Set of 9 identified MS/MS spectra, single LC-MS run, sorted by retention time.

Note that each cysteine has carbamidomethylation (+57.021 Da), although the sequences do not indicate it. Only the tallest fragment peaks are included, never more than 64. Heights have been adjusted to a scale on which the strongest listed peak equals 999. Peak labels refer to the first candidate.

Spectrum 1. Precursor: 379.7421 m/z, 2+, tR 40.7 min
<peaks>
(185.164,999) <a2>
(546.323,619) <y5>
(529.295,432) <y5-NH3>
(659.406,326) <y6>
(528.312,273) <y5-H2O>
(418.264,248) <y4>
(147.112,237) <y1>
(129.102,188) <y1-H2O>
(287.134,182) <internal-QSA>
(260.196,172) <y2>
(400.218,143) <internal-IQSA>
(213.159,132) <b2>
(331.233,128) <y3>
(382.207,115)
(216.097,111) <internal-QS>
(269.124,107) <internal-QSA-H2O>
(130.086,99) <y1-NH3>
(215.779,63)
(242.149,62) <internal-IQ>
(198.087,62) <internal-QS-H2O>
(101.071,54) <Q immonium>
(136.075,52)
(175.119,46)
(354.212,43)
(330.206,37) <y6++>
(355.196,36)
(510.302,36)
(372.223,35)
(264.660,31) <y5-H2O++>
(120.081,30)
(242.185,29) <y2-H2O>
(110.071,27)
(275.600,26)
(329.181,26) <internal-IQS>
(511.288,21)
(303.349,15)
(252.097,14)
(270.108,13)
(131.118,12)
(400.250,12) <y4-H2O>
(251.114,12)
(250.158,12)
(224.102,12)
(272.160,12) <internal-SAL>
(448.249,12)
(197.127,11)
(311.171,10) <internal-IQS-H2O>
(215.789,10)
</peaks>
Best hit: VIQSALK
Posterior probability: 99%
Modified residues: none
Calculated monoisotopic mass: 757.4698 Da
Error: -0.2 ppm

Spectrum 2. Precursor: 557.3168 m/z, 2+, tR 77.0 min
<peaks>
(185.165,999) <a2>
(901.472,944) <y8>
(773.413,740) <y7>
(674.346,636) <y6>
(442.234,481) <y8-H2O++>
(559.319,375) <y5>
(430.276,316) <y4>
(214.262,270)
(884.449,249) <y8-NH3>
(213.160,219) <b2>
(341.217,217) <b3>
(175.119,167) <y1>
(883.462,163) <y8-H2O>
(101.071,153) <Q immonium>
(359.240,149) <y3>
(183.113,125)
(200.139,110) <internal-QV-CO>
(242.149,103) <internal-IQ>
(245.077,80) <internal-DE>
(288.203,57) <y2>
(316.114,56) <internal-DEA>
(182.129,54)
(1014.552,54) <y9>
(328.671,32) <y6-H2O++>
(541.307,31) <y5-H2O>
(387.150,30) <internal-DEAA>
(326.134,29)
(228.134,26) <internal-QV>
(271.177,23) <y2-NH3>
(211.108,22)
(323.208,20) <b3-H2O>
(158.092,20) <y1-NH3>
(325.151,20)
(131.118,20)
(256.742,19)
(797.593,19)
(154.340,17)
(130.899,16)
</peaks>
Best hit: VIQVDEAALR
Posterior probability: 99%
Modified residues: none
Calculated monoisotopic mass: 1112.6190 Da
Error: +0.1 ppm

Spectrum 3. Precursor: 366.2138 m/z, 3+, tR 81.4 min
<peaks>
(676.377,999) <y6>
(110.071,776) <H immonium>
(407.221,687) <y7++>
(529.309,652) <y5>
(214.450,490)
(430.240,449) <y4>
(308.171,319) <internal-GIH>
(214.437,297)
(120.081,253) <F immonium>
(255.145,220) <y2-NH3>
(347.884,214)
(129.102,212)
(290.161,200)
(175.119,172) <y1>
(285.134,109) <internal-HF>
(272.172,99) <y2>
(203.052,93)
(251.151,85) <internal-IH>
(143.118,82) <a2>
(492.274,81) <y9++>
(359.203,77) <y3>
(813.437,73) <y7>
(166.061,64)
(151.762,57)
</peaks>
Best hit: LGIHFVASPR
Posterior probability: 99%
Modified residues: none
Calculated monoisotopic mass: 1095.6189 Da
Error: +0.6 ppm

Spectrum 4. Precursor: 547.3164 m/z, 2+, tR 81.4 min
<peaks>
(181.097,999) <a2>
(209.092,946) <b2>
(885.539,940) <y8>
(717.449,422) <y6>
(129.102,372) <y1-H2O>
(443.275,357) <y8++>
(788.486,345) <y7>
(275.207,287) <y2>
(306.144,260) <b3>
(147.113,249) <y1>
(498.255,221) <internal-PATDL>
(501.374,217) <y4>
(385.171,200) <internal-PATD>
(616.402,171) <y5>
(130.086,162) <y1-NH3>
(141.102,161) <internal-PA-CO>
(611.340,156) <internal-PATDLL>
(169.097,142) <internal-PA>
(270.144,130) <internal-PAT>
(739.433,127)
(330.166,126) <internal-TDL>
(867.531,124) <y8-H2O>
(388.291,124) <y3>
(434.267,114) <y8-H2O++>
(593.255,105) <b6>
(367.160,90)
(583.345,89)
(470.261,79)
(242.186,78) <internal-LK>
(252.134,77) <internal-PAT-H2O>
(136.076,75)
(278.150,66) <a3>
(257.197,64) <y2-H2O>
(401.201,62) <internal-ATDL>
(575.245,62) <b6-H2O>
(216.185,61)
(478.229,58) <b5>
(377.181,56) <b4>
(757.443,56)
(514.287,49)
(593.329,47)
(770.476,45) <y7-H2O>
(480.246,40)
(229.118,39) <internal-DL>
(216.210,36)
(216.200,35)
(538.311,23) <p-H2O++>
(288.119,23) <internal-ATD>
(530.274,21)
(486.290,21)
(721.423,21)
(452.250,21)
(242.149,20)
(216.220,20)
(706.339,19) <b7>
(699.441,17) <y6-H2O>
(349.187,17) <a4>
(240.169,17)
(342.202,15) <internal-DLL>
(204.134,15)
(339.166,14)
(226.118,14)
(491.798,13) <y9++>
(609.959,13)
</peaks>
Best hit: [Gln->pyro-Glu]-QPPATDLLKK
Posterior probability: 99%
Modified residues: cyclisation to pyroglutamate on the N-terminus
Calculated monoisotopic mass: 1092.6179 Da
Error: +0.3 ppm

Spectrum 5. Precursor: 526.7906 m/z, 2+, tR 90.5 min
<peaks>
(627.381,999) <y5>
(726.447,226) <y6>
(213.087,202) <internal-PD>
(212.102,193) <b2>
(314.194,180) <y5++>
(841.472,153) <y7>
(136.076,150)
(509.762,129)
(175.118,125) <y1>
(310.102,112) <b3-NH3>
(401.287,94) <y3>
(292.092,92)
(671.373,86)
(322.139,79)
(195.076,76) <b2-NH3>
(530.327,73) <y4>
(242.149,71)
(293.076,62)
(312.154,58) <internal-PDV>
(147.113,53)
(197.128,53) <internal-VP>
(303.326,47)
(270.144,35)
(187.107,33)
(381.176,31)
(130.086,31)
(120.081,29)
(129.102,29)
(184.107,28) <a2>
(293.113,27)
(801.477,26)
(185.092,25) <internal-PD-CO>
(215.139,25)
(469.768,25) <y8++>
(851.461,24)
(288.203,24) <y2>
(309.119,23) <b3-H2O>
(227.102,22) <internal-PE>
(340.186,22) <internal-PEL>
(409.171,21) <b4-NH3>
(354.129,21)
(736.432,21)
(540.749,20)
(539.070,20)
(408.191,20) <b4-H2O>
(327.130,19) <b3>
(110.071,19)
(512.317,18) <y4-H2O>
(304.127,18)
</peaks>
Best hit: NPDVPELIR
Posterior probability: 99%
Modified residues: none
Calculated monoisotopic mass: 1051.5662 Da
Error: +0.4 ppm

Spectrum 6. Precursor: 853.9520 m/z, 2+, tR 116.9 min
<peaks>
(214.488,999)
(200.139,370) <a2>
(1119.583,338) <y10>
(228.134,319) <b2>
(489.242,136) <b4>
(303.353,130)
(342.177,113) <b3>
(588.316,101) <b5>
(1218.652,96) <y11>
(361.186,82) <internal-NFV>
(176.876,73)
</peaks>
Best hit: NINFVSQTDTEVIVK
Posterior probability: 90%
Modified residues: none
Calculated monoisotopic mass: 1705.8887 Da
Error: +0.5 ppm

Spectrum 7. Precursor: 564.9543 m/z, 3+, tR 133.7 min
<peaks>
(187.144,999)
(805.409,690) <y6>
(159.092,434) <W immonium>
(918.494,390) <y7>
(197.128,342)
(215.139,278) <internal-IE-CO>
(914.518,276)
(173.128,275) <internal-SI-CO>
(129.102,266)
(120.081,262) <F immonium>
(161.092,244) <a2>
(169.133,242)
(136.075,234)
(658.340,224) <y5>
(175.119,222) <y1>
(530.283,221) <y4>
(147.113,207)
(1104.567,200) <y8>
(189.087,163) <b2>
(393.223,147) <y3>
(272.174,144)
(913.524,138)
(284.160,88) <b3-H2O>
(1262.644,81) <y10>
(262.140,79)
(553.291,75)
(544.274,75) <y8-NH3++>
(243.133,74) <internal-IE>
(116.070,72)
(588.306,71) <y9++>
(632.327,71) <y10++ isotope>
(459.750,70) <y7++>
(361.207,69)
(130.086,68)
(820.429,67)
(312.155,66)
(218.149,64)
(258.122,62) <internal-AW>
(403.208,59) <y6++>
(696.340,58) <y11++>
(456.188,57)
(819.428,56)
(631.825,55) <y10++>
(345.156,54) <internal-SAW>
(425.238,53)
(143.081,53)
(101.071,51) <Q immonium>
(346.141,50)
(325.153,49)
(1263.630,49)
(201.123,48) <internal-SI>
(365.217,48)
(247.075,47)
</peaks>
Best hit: TSIESAWLFQHFAR
Posterior probability: 99%
Modified residues: none
Calculated monoisotopic mass: 1691.8420 Da
Error: -0.5 ppm

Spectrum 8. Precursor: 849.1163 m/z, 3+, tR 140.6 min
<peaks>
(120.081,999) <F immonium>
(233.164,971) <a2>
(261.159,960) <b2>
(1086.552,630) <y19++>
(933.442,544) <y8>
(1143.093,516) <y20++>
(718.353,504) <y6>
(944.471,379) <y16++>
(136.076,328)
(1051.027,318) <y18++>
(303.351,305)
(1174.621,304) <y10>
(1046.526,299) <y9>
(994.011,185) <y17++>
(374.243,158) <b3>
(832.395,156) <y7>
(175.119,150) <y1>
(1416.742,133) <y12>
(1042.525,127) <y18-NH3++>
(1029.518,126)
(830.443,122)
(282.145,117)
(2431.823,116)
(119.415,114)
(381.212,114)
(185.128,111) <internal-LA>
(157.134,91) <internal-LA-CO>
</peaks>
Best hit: FLLANVNDLEEIKLTNPSMIDR
Posterior probability: 99%
Modified residues: none
Calculated monoisotopic mass: 2544.3258 Da
Error: +0.5 ppm

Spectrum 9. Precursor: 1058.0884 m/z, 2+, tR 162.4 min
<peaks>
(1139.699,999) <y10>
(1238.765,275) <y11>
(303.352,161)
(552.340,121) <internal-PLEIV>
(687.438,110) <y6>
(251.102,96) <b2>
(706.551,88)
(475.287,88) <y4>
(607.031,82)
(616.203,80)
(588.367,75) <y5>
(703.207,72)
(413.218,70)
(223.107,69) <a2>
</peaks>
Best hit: SYIDNGNLVPLEIVINTIK
Posterior probability: 90%
Modified residues: none
Calculated monoisotopic mass: 2114.1623 Da
Error: -0.0 ppm

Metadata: The sample under study is from Nautilia sp. PV-1. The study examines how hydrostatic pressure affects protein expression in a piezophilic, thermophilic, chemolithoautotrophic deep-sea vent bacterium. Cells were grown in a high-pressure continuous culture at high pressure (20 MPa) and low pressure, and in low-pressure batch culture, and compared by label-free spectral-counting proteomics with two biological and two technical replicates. Recorded for this sample: strain: PV-1; material: cells; genome: NZ_CP026530. Cleaved with trypsin. These spectra were measured on Q Exactive HF.